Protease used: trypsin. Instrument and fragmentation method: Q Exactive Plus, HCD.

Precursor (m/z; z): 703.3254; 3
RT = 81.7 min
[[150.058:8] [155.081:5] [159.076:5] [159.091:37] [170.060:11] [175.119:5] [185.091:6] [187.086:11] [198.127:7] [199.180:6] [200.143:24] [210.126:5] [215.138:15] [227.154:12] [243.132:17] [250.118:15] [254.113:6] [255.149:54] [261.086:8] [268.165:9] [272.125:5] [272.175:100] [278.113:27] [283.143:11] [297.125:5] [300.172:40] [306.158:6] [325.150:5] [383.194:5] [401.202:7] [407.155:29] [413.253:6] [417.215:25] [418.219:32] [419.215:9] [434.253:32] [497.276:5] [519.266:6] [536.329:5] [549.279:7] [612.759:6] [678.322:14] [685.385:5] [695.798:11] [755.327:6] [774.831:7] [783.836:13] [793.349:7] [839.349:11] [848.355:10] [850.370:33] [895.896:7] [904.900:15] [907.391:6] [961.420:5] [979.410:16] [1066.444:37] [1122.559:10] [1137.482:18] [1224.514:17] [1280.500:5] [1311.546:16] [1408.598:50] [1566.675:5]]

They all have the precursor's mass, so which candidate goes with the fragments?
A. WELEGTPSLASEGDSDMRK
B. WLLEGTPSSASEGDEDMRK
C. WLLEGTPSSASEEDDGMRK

The answer is B. Matched b and y ions per candidate: 2 for A, 19 for B and 16 for C.

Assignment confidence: 0.99
Fragment ions:
y_3 434.253
y_4 549.279
y_5 678.322
y_6 793.349
y_7 850.370
y_8 979.410
y_9 1066.444
y_10 1137.482
y_11 1224.514
y_11 2+ 612.759
y_12 1311.546
y_13 1408.598
y_14 2+ 755.327
y_15 1566.675
y_15 2+ 783.836
y_16 2+ 848.355
y_17 2+ 904.900
b_2 300.172
b_3 413.253
y_13-H2O 2+ 695.798
y_15-H2O 2+ 774.831
y_16-H2O 2+ 839.349
y_17-H2O 2+ 895.896
a_2 272.175
int GT 159.076
int PS 185.091
int LE-CO 215.138
int LE 243.132
int PSS-H2O 254.113
int PSS 272.125
int LEGT 401.202
W immonium 159.091